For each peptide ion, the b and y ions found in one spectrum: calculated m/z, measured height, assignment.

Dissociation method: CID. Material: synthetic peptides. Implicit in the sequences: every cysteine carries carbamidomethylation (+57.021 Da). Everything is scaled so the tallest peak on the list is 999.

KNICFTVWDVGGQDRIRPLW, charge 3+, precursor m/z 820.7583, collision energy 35
356.23 15 b3
415.23 29 y3
420.76 73 y6++
571.34 29 y4
599.33 44 y10++
648.86 999 y11++
663.33 15 b5
684.42 15 y5
706.38 73 y12++
753.36 59 b13++
764.38 29 b6
799.42 206 y13++
840.52 59 y6
848.95 118 y14++
863.44 29 b7
899.47 279 y15++
973.01 397 y16++
1023.52 59 b17++
1053.02 573 y17++
1109.56 558 y18++
1164.55 132 b9
1296.72 29 y11

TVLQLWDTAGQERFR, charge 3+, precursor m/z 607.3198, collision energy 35
201.12 40 b2
314.21 10 b3
442.27 10 b4
482.75 30 y8++
555.35 30 b5
633.30 110 y10++
689.85 160 y11++
753.88 190 y12++
810.42 999 y13++

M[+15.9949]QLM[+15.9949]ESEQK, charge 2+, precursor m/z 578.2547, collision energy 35
275.17 157 y2
276.10 353 b2
389.19 392 b3
404.21 118 y3
491.25 568 y4
504.74 59 y8++
536.22 294 b4
620.29 333 y5
665.26 215 b5
752.30 59 b6
767.32 862 y6
880.41 999 y7
881.34 529 b7
1008.47 98 y8
1009.40 176 b8

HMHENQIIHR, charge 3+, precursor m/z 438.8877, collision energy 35
156.59 12 y2++
175.12 153 y1
203.59 12 b3++
213.13 59 y3++
268.11 47 b4++
269.11 129 b2
269.68 35 y4++
312.18 212 y2
325.13 282 b5++
333.71 223 y5++
389.16 940 b6++
390.73 141 y6++
406.17 165 b3
425.26 999 y3
445.70 82 b7++
455.25 94 y7++
502.24 82 b8++
523.78 282 y8++
535.21 118 b4
538.35 400 y4
570.77 141 b9++
589.30 270 y9++
649.25 82 b5
666.40 118 y5
777.31 129 b6
780.45 24 y6
890.39 35 b7
1003.48 24 b8

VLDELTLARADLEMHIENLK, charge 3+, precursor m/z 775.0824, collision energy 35
260.20 14 y2
328.19 27 b3
374.24 41 y3
377.22 55 y6++
442.74 55 y7++
457.23 55 b4
503.28 82 y4
506.30 14 b9++
541.81 27 b10++
563.80 123 y9++
570.31 27 b5
599.33 27 b11++
616.37 137 y5
621.31 41 y10++
655.87 68 b12++
671.36 82 b6
720.39 123 b13++
734.88 82 y12++
753.43 301 y6
784.45 27 b7
785.91 14 b14++
826.94 164 y14++
854.44 123 b15++
855.48 55 b8
877.47 424 y15++
884.47 96 y7
910.98 55 b16++
934.01 315 y16++
975.50 82 b17++
998.53 260 y17++
1011.58 41 b9
1013.51 96 y8
1032.53 123 b18++
1056.04 999 y18++
1089.07 110 b19++
1112.59 110 y19++
1126.59 41 y9
1197.65 110 b11
1241.62 14 y10
1310.73 14 b12
1312.66 14 y11
1439.77 27 b13
1570.81 27 b14

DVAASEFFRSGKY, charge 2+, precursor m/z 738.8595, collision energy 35
215.10 80 b2
286.14 280 b3
310.18 40 y2
357.18 170 b4
367.20 30 y3
444.21 60 b5
452.74 30 y7++
454.23 140 y4
517.26 30 y8++
555.76 30 b10++
560.77 190 y9++
573.25 80 b6
584.28 20 b11++
596.29 410 y10++
610.33 320 y5
631.81 999 y11++
648.32 150 b12++
681.35 689 y12++
720.32 310 b7
757.40 430 y6
867.39 80 b8
904.47 659 y7
1023.49 390 b9
1033.51 340 y8
1110.52 110 b10
1120.54 679 y9
1167.54 300 b11
1191.58 250 y10
1262.62 190 y11
1295.64 50 b12

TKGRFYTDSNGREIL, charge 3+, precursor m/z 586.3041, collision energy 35
230.15 30 b2
377.21 30 b6++
427.73 40 b7++
443.27 10 b4
485.24 180 b8++
502.75 10 y9++
528.76 60 b9++
530.33 20 y4
657.82 20 y11++
692.34 20 b12++
701.39 100 y6
735.87 10 y12++
753.40 30 b6
756.86 190 b13++
764.38 999 y13++
788.43 200 y7
813.41 420 b14++
828.43 30 y14++
854.45 10 b7
903.45 60 y8
969.48 30 b8
1004.50 30 y9

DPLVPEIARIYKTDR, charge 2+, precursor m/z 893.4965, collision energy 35
681.38 10 y11++
787.46 20 y13++
835.98 999 y14++
1496.85 30 b13
1611.87 20 b14